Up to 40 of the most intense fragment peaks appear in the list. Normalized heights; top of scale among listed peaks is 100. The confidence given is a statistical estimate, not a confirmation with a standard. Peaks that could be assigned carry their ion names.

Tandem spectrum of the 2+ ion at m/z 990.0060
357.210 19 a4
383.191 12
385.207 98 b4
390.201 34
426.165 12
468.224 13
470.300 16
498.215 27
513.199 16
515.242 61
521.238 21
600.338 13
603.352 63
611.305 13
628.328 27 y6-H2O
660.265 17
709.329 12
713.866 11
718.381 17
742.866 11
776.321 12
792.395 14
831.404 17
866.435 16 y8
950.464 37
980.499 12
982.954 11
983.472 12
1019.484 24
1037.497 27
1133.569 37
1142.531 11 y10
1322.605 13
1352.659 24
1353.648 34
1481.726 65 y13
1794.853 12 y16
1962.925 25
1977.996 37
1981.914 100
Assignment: AIAEIPLEEFGYDSPISK (90%)
Modifications: none; Monoisotopic mass: 1977.9935 Da; Error: +2.0 ppm; Share of listed intensity explained: 24%; Backbone bonds with an ion: 5 of 17; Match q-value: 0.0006; Protein match: Protein FAM221B (Fam221b, Q8C627); Protein positions: 108-125; Species: Mus musculus; Neutral mass: 1977.997 Da; Order not shown by the fragments: A1-I2, A3-E4, P6-E8, E9-F10, G11-K18

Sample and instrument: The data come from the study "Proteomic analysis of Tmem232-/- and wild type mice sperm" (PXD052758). The sample comes from Mus musculus. Conditions of this sample: material: sperm from caudal epididymis; time: 8 weeks old; multiplexed genotypes: Tmem232 knockout and wild type. enzyme=trypsin. Instrument for these spectra: timsTOF Pro. Fragment m/z values are singly charged equivalents where a charge could be assigned, and as recorded otherwise.